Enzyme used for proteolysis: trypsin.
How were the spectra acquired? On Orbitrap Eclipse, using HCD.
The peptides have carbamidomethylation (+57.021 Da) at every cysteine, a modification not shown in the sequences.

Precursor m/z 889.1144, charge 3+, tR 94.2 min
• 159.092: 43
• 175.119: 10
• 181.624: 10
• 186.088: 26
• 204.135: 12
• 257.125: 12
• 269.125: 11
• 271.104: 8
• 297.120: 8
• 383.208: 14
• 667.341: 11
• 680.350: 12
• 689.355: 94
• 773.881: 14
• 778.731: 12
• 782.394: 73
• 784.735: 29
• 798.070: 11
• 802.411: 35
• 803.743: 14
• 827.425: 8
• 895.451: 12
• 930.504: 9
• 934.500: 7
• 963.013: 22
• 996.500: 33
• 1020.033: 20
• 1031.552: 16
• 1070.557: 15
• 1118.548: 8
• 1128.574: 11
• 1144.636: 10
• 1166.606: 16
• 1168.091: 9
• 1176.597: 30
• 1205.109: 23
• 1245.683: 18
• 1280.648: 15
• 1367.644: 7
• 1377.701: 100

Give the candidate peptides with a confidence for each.
  ANAGPDTNGSQFFITLTKPSWLDGK: 99%

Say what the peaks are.
y2 204.135 | y7 802.411 | y8 930.504 | y9 1031.552 | y10 1144.636 | y11 1245.683 | y16^2+ 934.500 | y17^2+ 963.013 | y18^2+ 1020.033 | y19^2+ 1070.557 | y21^2+ 1176.597 | y22^2+ 1205.109 | y22^3+ 803.743 | y23^3+ 827.425 | b2 186.088 | b3 257.125 | y21-NH3^2+ 1168.091 | b4-NH3 297.120 | imm. W 159.092